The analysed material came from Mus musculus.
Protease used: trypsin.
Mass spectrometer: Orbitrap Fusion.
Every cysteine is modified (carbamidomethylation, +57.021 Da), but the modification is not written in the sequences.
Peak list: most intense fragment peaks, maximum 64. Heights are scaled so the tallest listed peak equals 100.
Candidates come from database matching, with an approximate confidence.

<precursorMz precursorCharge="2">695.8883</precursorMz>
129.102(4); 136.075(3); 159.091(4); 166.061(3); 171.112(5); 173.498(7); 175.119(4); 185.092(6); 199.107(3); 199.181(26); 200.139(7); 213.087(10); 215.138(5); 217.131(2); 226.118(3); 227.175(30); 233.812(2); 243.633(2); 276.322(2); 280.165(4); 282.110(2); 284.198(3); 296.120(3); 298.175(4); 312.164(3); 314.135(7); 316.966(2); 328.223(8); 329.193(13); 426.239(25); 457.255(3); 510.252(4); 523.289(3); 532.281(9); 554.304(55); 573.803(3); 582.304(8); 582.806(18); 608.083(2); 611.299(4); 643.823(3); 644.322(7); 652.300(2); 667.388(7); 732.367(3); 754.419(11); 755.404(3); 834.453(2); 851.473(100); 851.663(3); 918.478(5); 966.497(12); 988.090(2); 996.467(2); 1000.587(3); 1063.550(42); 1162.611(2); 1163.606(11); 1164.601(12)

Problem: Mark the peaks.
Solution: 851.47 = y8; 554.30 = y5; 1063.55 = y10; 227.18 = b2; 199.18 = a2; 426.24 = y8++; 582.81 = y11++; 329.19 = y3; 1164.60 = y11; 966.50 = y9; 754.42 = y7; 213.09 = int(PD); 532.28 = y10++; 328.22 = b3; 314.14 = int(TPD); 667.39 = y6; 185.09 = int(PS); 215.14 = int(IT); 171.11 = int(TP-CO); 175.12 = y1; 510.25 = int(PDPSL); 298.18 = int(PSL); 280.17 = int(PSL-H2O); 312.16 = y3-NH3; 523.29 = int(PSLPQ); 199.11 = int(TP); 457.26 = y4; 573.80 = y11-H2O++; 226.12 = int(PQ); 834.45 = y8-NH3

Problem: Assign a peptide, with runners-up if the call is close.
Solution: LITPDPSLPQPGR [99%]

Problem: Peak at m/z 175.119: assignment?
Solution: Peak m/z 175.119 -> y1: the last residue (R), charge 1+.